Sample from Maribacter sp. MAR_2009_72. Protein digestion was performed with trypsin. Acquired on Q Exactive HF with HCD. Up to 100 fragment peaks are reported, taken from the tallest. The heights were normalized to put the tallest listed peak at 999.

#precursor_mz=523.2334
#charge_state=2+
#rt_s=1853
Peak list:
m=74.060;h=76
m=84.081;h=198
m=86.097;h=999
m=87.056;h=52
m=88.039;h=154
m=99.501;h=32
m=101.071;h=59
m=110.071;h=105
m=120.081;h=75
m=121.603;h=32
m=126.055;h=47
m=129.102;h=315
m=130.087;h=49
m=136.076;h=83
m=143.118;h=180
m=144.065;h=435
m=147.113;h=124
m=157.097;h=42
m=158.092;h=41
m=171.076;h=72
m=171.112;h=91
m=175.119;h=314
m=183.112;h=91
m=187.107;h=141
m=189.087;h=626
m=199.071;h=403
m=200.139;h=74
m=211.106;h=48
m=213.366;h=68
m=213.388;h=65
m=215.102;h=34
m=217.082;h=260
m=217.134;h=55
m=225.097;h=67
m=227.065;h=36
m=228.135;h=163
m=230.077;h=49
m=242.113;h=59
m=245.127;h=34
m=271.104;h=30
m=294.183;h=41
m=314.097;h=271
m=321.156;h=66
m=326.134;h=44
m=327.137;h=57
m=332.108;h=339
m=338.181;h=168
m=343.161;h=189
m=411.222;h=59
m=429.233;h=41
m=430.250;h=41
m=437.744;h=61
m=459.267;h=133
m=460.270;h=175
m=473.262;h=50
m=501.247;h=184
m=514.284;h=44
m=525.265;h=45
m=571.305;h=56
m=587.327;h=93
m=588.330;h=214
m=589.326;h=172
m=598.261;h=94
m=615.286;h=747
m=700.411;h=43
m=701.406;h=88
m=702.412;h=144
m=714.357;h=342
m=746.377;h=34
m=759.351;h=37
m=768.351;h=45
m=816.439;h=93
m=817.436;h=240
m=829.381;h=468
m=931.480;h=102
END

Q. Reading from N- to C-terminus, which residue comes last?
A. Arginine, i.e. R.

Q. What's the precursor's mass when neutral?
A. It comes to 1044.452 Da, via (m/z − 1.00728) × 2.

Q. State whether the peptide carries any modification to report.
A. No reportable modification.

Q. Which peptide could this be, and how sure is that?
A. DTDVNYYR, 99%

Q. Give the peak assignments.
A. 615.286 [y4] | 189.087 [a2] | 829.381 [y6] | 199.071 [b2-H2O] | 714.357 [y5] | 332.108 [b3] | 175.119 [y1] | 314.097 [b3-H2O] | 217.082 [b2] | 501.247 [y3] | 338.181 [y2] | 88.039 [a1] | 187.107 [int(DV-CO)] | 598.261 [y4-NH3] | 136.076 [imm. Y] | 74.060 [imm. T] | 321.156 [y2-NH3] | 87.056 [imm. N] | 158.092 [y1-NH3] | 215.102 [int(DV)]
Apparently also in the isolation window: LNDLQGNLR, 2+, precursor 521.79. Ions: 228.135 [b2] | 343.161 [b3] | 459.267 [y4] | 587.327 [y5] | 700.411 [y6]